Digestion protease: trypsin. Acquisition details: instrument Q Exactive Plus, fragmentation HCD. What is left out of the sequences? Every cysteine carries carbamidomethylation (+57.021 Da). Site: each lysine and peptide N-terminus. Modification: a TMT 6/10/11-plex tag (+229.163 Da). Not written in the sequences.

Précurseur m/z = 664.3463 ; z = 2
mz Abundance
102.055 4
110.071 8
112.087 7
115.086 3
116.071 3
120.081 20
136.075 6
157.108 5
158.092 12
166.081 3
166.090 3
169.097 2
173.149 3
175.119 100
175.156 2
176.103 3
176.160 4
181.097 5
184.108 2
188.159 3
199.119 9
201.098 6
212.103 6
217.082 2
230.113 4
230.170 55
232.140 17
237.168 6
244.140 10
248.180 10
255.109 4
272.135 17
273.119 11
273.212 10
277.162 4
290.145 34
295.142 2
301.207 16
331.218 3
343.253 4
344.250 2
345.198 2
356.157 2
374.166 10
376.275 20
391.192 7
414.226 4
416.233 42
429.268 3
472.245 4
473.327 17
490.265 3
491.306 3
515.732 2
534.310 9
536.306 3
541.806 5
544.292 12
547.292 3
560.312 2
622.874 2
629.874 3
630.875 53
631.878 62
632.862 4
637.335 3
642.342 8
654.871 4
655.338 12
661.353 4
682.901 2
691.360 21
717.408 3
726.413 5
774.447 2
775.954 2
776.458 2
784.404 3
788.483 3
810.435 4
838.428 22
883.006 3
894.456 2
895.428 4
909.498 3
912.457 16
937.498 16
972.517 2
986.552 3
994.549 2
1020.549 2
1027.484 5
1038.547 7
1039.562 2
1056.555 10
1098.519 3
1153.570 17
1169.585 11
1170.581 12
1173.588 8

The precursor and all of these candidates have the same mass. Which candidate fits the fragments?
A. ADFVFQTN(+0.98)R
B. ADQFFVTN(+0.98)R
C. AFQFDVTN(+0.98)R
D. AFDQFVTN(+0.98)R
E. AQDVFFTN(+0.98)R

Candidate B: ADQFFVTN(+0.98)R. Matched b and y ions: 10 for A, 16 for B, 10 for C, 12 for D and 11 for E.

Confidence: confident
Matched peaks: y1 = 175.119 | whole tag = 230.170 | b2 = 416.233 | y2 = 290.145 | b5 = 838.428 | b4 = 691.360 | immonium F = 120.081 | b8 = 1153.570 | y2-H2O = 272.135 | b6 = 937.498 | y7 = 912.457 | b1 = 301.207 | y1-NH3 = 158.092 | p-H2O^2 = 655.338 | b3 = 544.292 | y2-NH3 = 273.119 | y3-NH3 = 374.166 | a1 = 273.212 | immonium R-NH3 = 112.087 | y3 = 391.192 | b7 = 1038.547 | y8 = 1027.484 | y1-H2O = 157.108 | y7-NH3 = 895.428 | a5 = 810.435 | y6 = 784.404 | a6 = 909.498 | y5 = 637.335 | y4 = 490.265 | int(TN(+0.98)) = 217.082 | int(FF) = 295.142